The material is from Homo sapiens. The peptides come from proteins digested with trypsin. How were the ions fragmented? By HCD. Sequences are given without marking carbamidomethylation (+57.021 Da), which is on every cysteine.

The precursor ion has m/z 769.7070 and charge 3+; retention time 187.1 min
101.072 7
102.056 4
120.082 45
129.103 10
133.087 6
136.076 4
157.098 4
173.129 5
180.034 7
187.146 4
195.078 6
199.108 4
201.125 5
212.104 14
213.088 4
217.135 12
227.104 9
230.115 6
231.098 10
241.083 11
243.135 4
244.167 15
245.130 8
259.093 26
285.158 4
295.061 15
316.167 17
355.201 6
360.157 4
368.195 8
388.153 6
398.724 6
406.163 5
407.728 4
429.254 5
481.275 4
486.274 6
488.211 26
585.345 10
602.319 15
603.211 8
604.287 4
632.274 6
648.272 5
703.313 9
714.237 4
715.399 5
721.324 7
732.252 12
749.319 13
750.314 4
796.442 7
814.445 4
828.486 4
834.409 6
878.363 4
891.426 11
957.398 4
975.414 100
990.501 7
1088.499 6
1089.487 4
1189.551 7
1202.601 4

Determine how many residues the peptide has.
Length: 20 residues.

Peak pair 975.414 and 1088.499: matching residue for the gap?
The distance between the peaks is 113.085, which fits the residue mass of leucine or isoleucine (L/I), 113.084.

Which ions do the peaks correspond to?
y2: 244.167
y5: 648.272
y6: 749.319
y7: 878.363
y8: 975.414
y8^2: 488.211
y9: 1088.499
y10: 1189.551
b2: 259.093
b3: 406.163
b6: 721.324
b7: 834.409
b8: 891.426
b9: 990.501
y1-H2O: 129.103
y3-H2O: 355.201
y8-H2O: 957.398
b2-H2O: 241.083
b3-H2O: 388.153
b5-H2O: 632.274
b6-H2O: 703.313
a1: 102.056
a2: 231.098
internal GV: 157.098
internal PQ(deam)-CO: 199.108
internal QT-H2O: 212.104
internal FP-CO: 217.135
internal PQ(deam): 227.104
internal QT: 230.115
internal FP: 245.130
internal GVQ: 285.158
internal PFA: 316.167
internal PFAL: 429.254
internal PFALG: 486.274
internal PFALGV: 585.345
internal PQ(deam)TCD: 603.211
internal PQ(deam)TCDE: 732.252
imm(Q): 101.072
imm(F): 120.082

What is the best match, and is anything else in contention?
EEFPFALGVQTLPQ(deam)TCDEPK (prob. 99%)

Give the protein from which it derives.
Alpha-2-macroglobulin (A2M, P01023), residues 1337 to 1356.

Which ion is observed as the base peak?
The peak at m/z 975.414 belongs to y8, i.e. the last 8 residues (PQTCDEPK), charge 1+.